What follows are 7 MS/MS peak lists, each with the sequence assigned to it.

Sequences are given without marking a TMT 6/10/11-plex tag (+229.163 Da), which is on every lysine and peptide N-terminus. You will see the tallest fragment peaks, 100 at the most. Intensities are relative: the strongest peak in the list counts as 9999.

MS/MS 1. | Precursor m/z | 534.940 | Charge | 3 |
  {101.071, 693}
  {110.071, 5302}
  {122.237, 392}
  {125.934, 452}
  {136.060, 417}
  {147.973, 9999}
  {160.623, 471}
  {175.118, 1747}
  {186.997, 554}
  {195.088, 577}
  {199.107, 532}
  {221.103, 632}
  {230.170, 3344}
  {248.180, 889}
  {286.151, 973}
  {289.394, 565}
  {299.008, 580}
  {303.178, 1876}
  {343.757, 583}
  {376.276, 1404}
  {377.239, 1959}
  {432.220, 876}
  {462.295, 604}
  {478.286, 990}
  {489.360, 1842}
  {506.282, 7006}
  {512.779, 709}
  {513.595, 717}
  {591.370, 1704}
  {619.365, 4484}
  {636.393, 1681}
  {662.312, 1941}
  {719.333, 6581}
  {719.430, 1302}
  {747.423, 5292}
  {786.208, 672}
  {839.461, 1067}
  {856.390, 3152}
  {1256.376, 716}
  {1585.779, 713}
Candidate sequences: {"FELQHGTEEQR": "99%"}
Modified residues: only the fixed ones
Monoisotopic mass: 1601.8001 Da
Backbone bonds with an ion: 9 of 10
From protein: Pre-mRNA-processing factor 6 (PRPF6, A0A8C0Q5Y3)
Species: Canis lupus
Stretches of unproven order: T7-E8
Peak labels:
101.071 imm Q
110.071 imm H
175.118 y1
195.088 HG internal
230.170 intact tag
286.151 y2-NH3
303.178 y2
377.239 b1
432.220 y3
478.286 a2
506.282 b2
512.779 b7-H2O^2
591.370 a3
619.365 b3
662.312 y5
719.333 y6
719.430 a4
747.423 b4
856.390 y7

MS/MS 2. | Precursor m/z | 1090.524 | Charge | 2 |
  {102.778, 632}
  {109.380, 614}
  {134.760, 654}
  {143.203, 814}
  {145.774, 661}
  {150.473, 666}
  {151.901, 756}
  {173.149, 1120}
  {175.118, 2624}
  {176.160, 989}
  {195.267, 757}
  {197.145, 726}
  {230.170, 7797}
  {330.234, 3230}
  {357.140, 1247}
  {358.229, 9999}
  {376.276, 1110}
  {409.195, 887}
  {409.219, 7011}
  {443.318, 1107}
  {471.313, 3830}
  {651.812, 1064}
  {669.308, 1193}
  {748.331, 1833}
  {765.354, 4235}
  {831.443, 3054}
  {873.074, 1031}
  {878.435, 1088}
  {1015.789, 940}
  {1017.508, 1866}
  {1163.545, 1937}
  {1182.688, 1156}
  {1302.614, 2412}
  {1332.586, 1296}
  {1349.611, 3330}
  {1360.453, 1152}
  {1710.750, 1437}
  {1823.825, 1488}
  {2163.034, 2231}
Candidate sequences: {"QISGTDGEGNNLPSGDFSR": "90%"}
Modified residues: only the fixed ones
Monoisotopic mass: 2179.0344 Da
Backbone bonds with an ion: 8 of 18
Stretches of unproven order: S3-D6, G7-E8, G9-N11, P13-D16, F17-S18
Peak labels:
175.118 y1
230.170 intact tag
330.234 a1
357.140 PSGD internal
358.229 b1
409.219 y3
443.318 a2
471.313 b2
748.331 y7-NH3
765.354 y7
831.443 b6
878.435 y8
1017.508 b8
1163.545 y11
1302.614 b11
1332.586 y13-NH3
1349.611 y13

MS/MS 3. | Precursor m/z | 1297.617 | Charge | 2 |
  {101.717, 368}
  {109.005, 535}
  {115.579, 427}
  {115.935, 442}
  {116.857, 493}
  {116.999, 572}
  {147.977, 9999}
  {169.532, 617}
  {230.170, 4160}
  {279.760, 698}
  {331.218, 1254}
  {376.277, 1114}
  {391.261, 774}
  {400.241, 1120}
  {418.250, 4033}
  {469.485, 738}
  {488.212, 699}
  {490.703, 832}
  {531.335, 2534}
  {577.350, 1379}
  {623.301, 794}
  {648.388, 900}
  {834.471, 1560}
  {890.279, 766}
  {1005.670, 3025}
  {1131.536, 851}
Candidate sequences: {"TSIPNAASEEGDEDDWASNK": "90%"}
Modified residues: only the fixed ones
Monoisotopic mass: 2593.2186 Da
Backbone bonds with an ion: 7 of 19
From protein: Wee1-like protein kinase 2 (WEE1, A0A8C0MJT1)
Species: Canis lupus
Stretches of unproven order: P4-D15, S18-N19
Peak labels:
230.170 intact tag
331.218 b1
376.277 y1
400.241 b2-H2O
418.250 b2
531.335 b3
577.350 y3
648.388 y4
834.471 y5

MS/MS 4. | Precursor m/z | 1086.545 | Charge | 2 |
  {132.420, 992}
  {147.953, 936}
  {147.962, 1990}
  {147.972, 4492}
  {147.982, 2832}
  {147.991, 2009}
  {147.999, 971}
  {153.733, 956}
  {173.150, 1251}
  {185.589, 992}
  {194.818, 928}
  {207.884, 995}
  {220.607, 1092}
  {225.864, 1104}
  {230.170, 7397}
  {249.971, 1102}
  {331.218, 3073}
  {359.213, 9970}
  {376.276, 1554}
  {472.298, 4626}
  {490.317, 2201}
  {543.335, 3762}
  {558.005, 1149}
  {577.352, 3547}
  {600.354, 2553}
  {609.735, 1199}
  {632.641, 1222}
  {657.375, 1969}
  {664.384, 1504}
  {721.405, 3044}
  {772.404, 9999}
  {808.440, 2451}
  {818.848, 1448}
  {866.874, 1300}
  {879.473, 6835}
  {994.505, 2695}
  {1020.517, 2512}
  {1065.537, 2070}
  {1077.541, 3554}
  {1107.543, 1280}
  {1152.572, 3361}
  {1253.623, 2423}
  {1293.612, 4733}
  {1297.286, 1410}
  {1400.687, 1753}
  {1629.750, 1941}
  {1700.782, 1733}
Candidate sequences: {"ELAGGDFTSADASGSSGGK": "99%"}
Modified residues: only the fixed ones
Monoisotopic mass: 2171.0748 Da
Backbone bonds with an ion: 17 of 18
From protein: Neurabin-1 (PPP1R9A, A0A8C0NJZ4)
Species: Canis lupus
Stretches of unproven order: none
Peak labels:
230.170 intact tag
331.218 a1
359.213 b1
376.276 y1
472.298 b2
490.317 y3
543.335 b3
577.352 y4
600.354 b4
657.375 b5
664.384 y5
721.405 y6
772.404 b6
808.440 y7
879.473 y8
994.505 y9
1020.517 b8
1065.537 y10
1077.541 p-H2O^2
1107.543 b9
1152.572 y11
1253.623 y12
1293.612 b11
1400.687 y13
1629.750 y16
1700.782 y17

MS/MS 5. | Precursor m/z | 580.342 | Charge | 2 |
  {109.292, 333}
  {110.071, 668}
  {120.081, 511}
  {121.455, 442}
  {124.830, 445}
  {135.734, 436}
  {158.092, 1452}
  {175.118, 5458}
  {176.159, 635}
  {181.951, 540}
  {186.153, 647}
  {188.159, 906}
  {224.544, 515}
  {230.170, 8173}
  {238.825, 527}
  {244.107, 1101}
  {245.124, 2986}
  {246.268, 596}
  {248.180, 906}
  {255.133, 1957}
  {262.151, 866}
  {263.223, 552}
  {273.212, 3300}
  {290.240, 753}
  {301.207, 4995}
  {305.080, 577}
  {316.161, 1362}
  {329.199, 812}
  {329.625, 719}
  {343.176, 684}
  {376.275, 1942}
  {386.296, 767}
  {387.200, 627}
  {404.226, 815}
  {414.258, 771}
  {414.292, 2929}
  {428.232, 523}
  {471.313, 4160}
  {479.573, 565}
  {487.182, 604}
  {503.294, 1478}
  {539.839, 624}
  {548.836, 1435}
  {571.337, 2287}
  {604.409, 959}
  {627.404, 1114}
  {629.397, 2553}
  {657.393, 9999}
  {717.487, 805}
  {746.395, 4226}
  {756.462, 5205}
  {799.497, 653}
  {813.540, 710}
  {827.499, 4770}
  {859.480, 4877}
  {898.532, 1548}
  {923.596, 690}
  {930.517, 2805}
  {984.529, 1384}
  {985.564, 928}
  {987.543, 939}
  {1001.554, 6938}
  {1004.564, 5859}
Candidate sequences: {"ALGWVAASR": "99%"}
Modified residues: only the fixed ones
Monoisotopic mass: 1158.6712 Da
Backbone bonds with an ion: 8 of 8
From protein: Tapasin (TAPBP, Q5TJE4)
Species: Canis lupus
Stretches of unproven order: none
Peak labels:
158.092 y1-NH3
175.118 y1
230.170 intact tag
244.107 GW internal
245.124 y2-NH3
262.151 y2
273.212 a1
301.207 b1
316.161 y3-NH3
343.176 GWV internal
386.296 a2
387.200 y4-NH3
404.226 y4
414.292 b2
428.232 WVAA internal
471.313 b3
503.294 y5
571.337 p-H2O^2
629.397 a4
657.393 b4
746.395 y7
756.462 b5
827.499 b6
859.480 y8
898.532 b7
985.564 b8

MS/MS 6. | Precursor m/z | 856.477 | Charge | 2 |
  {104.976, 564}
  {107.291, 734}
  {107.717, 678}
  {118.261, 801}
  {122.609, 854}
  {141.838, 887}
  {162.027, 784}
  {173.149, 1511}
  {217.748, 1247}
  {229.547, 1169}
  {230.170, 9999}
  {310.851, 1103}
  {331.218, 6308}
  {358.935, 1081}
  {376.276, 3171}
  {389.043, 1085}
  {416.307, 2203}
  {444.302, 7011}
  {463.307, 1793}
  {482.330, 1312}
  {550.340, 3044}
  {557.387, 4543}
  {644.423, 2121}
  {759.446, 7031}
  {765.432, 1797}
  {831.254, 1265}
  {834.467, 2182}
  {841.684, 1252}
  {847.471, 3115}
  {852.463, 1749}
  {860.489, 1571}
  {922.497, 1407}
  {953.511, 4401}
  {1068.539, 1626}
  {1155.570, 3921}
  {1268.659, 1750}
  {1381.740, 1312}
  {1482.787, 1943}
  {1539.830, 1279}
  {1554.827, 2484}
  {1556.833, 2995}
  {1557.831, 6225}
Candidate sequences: {"TLLSDTSSQSSK": "99%"}
Modified residues: only the fixed ones
Monoisotopic mass: 1710.9405 Da
Backbone bonds with an ion: 10 of 11
Stretches of unproven order: S8-Q9
Peak labels:
230.170 intact tag
331.218 b1
376.276 y1
416.307 a2
444.302 b2
463.307 y2
550.340 y3
557.387 b3
644.423 b4
759.446 b5
765.432 y5
847.471 p-H2O^2
852.463 y6
860.489 b6
953.511 y7
1068.539 y8
1155.570 y9
1268.659 y10
1381.740 y11

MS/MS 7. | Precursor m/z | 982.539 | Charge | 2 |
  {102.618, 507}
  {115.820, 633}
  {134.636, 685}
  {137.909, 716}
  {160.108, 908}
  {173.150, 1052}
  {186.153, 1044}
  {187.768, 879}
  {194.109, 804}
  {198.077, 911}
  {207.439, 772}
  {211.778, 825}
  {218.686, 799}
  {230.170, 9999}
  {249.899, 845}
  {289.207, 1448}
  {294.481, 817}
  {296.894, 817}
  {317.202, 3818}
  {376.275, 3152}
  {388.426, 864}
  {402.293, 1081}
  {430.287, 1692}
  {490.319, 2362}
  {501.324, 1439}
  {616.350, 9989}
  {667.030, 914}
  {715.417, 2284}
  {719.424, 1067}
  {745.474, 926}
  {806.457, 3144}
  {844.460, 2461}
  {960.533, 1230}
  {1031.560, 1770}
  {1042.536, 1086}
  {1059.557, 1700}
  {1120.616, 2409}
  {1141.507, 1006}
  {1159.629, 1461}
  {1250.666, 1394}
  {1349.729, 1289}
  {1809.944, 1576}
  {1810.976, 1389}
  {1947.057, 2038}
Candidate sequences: {"SLADVESQVSTQNK": "99%"}
Modified residues: only the fixed ones
Monoisotopic mass: 1963.0628 Da
Backbone bonds with an ion: 11 of 13
Stretches of unproven order: S7-Q8, T11-Q12
Peak labels:
230.170 intact tag
289.207 a1
317.202 b1
376.275 y1
402.293 a2
430.287 b2
490.319 y2
501.324 b3
616.350 b4
715.417 b5
719.424 y4
806.457 y5
844.460 b6
1031.560 a8
1059.557 b8
1120.616 y8

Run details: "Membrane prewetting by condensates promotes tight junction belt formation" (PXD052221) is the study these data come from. The analysed material came from Canis lupus familiaris. APEX2 biotin-phenol labelling, SP3 digestion with trypsin, TMT10plex labelling, high-pH fractionation into 6 fractions, nanoLC on Orbitrap Fusion Lumos, data-dependent acquisition. Protease: trypsin. The instrument was Orbitrap Fusion Lumos.